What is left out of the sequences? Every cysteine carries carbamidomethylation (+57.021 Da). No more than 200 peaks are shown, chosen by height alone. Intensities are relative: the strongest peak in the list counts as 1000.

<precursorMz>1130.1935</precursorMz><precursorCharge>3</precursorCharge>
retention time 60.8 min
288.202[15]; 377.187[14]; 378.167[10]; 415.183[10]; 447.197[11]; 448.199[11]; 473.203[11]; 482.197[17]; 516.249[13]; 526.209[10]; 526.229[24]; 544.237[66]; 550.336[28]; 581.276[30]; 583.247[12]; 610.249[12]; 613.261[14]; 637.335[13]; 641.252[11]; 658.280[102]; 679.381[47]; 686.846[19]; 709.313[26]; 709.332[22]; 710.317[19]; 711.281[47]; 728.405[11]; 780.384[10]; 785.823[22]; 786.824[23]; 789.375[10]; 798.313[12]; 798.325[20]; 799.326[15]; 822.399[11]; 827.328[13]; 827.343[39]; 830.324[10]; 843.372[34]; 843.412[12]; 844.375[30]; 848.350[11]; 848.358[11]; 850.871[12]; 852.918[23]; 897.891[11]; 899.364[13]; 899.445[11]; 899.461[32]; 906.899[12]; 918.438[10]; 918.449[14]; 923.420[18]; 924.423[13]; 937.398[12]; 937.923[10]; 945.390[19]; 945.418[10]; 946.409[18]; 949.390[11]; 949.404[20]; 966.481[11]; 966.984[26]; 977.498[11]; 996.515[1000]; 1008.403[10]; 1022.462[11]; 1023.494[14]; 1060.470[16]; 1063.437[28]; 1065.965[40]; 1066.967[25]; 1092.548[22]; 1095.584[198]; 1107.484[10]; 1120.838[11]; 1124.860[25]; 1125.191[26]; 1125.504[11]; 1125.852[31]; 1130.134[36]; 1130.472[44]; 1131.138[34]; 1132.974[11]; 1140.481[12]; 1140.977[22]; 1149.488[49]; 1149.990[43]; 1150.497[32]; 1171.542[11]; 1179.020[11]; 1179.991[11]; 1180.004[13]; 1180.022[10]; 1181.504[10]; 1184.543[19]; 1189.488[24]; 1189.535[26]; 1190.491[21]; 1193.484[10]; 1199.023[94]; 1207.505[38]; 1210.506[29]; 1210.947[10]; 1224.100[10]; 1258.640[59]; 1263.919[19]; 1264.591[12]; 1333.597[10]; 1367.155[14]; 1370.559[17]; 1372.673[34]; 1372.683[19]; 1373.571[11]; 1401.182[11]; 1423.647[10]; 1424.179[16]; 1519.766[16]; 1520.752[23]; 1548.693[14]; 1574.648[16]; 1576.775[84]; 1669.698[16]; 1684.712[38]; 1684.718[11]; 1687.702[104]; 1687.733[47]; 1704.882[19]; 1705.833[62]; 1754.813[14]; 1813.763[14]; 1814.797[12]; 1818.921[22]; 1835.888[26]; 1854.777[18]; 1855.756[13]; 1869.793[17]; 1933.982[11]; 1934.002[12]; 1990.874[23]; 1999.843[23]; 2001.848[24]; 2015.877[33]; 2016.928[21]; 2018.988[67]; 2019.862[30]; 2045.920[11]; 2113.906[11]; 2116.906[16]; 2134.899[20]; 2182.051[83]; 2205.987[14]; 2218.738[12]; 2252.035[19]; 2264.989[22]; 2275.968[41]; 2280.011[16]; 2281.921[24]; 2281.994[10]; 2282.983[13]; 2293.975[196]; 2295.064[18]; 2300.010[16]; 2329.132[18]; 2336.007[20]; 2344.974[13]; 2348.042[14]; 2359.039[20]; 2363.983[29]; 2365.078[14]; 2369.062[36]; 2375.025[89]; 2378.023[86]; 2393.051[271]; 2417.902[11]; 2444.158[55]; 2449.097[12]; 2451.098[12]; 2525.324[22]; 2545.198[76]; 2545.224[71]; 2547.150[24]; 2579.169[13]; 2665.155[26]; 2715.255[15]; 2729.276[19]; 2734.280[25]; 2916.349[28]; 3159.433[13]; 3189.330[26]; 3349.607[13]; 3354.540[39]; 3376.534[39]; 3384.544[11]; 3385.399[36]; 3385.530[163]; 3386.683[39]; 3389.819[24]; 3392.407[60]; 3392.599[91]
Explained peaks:
ion	m/z
y2	288.202
internal QGFN	447.197
b4	473.203
b5-H2O	526.229
b5	544.237
y4	550.336
internal PGYEY	610.249
b6-NH3	641.252
b6	658.280
y5	679.381
y11(2+)	686.846
internal PGYEYV	709.313
internal PGYEYV+i	710.317
y13-NH3(2+)	780.384
b7-NH3	827.343
y14(2+)	852.918
y7	899.461
b8	945.390
y16(2+)	966.481
y16(2+)+i	966.984
y8	996.515
y9	1095.584
b10-H2O	1189.488
b10-H2O+i	1190.491
b10	1207.505
y10	1258.640
y21-NH3(2+)	1264.591
b11	1370.559
y11	1372.683
y12	1519.766
y13	1576.775
b14	1684.712
b16	1869.793
b17-NH3	1999.843
y17	2018.988
b18-NH3	2113.906
y18	2182.051
b19-H2O	2275.968
b19	2293.975
y19	2329.132
b20-H2O	2375.025
b20	2393.051
y20	2444.158
y21	2545.198
b22	2547.150
y24	2916.349
Best hit: ETQNANWTN[+0.9840]FYSNIQGFNYVPGYEYVLR (confident, 98%)
PTMs: deamidation on N9; Chemical formula: C156H214N38O48; Precursor error: +3.4 ppm; Share of listed intensity explained: 47%; Protein match: DUF4377 domain-containing protein (D1632_09285, A0A3M7LDV6); Protein positions: 64-91; Species: Chryseobacterium nematophagum

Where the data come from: This one is from Chryseobacterium nematophagum. Recorded for this sample: material: culture supernatant (secreted proteins); genotype: wild type; time: overnight culture; extract: TCA precipitation. The digest was prepared with trypsin. Mass spectrometer used: timsTOF HT.